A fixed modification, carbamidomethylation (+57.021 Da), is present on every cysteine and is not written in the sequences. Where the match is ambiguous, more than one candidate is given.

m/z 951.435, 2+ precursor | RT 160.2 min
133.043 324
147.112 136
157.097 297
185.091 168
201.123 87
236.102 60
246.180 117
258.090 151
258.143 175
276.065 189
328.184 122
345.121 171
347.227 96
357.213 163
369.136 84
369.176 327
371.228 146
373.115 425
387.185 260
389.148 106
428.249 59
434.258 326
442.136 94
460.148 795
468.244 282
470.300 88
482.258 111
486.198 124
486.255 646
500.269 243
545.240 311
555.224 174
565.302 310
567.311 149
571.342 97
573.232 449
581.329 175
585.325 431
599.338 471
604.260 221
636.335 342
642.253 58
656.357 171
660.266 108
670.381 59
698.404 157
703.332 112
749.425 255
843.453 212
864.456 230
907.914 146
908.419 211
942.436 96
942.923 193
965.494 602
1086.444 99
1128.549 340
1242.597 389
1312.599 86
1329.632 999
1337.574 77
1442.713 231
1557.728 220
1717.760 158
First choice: SPCDLSNYTDLAMSTVK
ID confidence: 99%
Formula: C79H128N20O30S2
Theoretical neutral mass: 1900.8547 Da
Matched intensity: 63%
Bond coverage: 15 of 16
Order not shown by the fragments: T9-D10
Fragment annotation: 147.112 [y1] | 246.180 [y2] | 347.227 [y3] | 434.258 [y4] | 565.302 [y5] | 636.335 [y6] | 749.425 [y7] | 965.494 [y9] | 1128.549 [y10] | 1242.597 [y11] | 1329.632 [y12] | 1442.713 [y13] | 1557.728 [y14] | 1717.760 [y15] | 907.914 [y16 2+] | 185.091 [b2] | 345.121 [b3] | 460.148 [b4] | 573.232 [b5] | 660.266 [b6] | 1337.574 [b12] | 1312.599 [y12-NH3] | 442.136 [b4-H2O] | 555.224 [b5-H2O] | 642.253 [b6-H2O] | 157.097 [a2] | 545.240 [a5] | 942.923 [p-NH3 2+] | 201.123 [int(LS)] | 258.090 [int(PC)] | 276.065 [int(CD)] | 373.115 [int(PCD)] | 389.148 [int(CDL)] | 486.198 [int(PCDL)] | 133.043 [immonium C(cam)] | 908.419 [y16 2+ iso1]

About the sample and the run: Sample origin: Homo sapiens. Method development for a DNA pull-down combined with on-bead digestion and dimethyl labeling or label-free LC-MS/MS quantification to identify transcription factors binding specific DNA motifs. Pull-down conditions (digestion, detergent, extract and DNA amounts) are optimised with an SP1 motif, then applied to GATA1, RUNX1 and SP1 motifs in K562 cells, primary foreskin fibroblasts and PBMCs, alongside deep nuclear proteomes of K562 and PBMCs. Sample conditions: strain: K562; treatment: none (nuclear proteome); extract: nuclear extract, FASP digest; method: label-free, SAX fractionation; fraction: SAX pH 6. Precursor fragmentation: HCD.